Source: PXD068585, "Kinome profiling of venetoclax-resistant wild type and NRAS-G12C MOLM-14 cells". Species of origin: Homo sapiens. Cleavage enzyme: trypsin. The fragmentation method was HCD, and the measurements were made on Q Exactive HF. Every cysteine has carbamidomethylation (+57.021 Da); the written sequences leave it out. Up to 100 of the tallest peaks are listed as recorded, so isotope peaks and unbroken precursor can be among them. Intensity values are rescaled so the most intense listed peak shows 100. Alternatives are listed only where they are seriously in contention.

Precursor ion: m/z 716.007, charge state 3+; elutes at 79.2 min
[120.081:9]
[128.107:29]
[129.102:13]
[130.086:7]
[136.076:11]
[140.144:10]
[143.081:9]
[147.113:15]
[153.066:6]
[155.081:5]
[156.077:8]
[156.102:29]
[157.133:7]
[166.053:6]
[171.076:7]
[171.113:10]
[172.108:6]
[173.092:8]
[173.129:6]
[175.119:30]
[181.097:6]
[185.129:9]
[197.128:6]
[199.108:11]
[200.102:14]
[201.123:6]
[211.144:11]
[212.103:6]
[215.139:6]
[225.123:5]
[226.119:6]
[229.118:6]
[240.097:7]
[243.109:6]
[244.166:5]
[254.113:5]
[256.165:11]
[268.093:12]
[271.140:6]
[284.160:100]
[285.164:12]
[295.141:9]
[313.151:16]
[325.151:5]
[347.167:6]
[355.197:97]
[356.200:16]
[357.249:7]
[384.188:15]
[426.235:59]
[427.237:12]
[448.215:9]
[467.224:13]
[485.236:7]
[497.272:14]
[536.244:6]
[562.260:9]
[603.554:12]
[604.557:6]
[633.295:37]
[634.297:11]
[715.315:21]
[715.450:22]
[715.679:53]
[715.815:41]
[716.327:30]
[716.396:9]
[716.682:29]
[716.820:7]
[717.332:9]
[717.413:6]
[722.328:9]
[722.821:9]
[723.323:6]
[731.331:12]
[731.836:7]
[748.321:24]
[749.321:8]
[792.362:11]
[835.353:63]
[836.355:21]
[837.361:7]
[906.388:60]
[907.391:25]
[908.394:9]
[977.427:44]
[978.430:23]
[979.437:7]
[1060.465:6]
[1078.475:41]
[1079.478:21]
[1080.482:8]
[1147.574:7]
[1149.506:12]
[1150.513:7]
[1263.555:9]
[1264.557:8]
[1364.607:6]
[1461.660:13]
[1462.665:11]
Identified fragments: 128.11 is a1, 143.08 is internal AA, 155.08 is internal AT-18, 156.10 is b1, 171.11 is internal TP-28, 172.11 is internal QA-28, 173.09 is internal AT, 175.12 is y1, 181.10 is internal TP-18, 199.11 is internal TP, 200.10 is internal QA, 256.17 is a2, 271.14 is internal QAA, 284.16 is b2, 285.16 is b2 isotope, 295.14 is internal PTN-18, 313.15 is internal PTN, 347.17 is y3, 355.20 is b3, 356.20 is b3 isotope, 384.19 is internal PTNA, 426.24 is b4, 427.24 is b4 isotope, 448.22 is y4, 485.24 is internal PTNAT, 497.27 is b5, 562.26 is y5, 633.30 is y6, 634.30 is y6 isotope, 722.33 is y15-18^2+, 731.33 is y15^2+, 731.84 is y15^2+ isotope, 748.32 is y7, 749.32 is y7 isotope, 835.35 is y8, 836.36 is y8 isotope, 837.36 is y8 2nd isotope, 906.39 is y9, 907.39 is y9 isotope, 908.39 is y9 2nd isotope, 977.43 is y10, 978.43 is y10 isotope, 979.44 is y10 2nd isotope, 1060.47 is y11-18, 1078.48 is y11, 1079.48 is y11 isotope, 1080.48 is y11 2nd isotope, 1149.51 is y12, 1150.51 is y12 isotope, 1263.56 is y13, 1264.56 is y13 isotope, 1364.61 is y14, 1461.66 is y15, 1462.67 is y15 isotope
Suggested sequence: [Acetyl]-IQAAASTPTNATAASDANTGDR, probability 0.90
Modified residues: acetylation on the N-terminus; Calculated mass: 2144.9934 Da; Share of listed intensity explained: 67%; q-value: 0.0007; Residues the ladder does not order: S6-T7, G20-D21